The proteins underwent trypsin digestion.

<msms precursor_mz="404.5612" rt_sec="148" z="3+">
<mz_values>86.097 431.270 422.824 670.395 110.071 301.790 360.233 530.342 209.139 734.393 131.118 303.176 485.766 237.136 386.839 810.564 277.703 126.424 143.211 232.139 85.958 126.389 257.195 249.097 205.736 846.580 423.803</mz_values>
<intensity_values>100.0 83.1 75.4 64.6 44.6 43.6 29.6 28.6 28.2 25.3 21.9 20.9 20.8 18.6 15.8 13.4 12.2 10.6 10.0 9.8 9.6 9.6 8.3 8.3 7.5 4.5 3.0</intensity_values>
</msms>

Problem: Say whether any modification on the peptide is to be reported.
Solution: Yes, it has oxidation on M6.

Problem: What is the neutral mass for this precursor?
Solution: 1210.662 Da [(m/z − 1.00728) × 3].

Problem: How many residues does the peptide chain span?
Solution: Length: 11 residues.

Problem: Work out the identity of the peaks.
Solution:
y_3 360.233
y_4 431.270
y_5 530.342
y_7 734.393
y_9^2 485.766
y_7-64 670.395
imm(L/I) 86.097
imm(H) 110.071

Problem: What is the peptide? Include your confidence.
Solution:
1. LQHVGM(+15.99)VAGRK (confidence 99%)

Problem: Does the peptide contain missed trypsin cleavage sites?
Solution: Missed cleavage count: 1; located after R10.